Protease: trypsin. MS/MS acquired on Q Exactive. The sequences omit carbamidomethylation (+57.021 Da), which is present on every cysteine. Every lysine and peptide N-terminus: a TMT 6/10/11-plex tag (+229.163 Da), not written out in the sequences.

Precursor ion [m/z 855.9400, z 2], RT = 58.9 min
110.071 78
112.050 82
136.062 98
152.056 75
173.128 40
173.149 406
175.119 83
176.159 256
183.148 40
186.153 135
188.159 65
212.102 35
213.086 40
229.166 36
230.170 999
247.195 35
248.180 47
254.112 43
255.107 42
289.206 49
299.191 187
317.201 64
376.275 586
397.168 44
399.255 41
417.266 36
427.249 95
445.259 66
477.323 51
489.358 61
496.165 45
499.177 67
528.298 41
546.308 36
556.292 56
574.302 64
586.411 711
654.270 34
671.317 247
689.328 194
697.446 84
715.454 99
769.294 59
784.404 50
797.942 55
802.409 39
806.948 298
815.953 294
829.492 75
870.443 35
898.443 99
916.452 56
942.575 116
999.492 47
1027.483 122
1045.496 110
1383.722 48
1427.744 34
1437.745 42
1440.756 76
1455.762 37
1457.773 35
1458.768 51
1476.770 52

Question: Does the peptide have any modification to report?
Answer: Yes. Reportable: phosphorylation on S1.

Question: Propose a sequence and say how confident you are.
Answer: S[Phospho]QEDLNEPIK, probability 99%

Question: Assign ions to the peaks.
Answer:
  230.17 whole tag
  376.28 y1
  397.17 b1
  427.25 b2-98
  489.36 y2
  556.29 b3-98
  586.41 y3
  654.27 b3
  671.32 b4-98
  697.45 y4-18
  715.45 y4
  769.29 b4
  784.40 b5-98
  806.95 precursor-98^2
  829.49 y5
  898.44 b6-98
  942.58 y6
  1027.48 b7-98

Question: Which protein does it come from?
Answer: CLIP-associating protein 1 (CLASP1, Q7Z460), residues 1196 to 1205.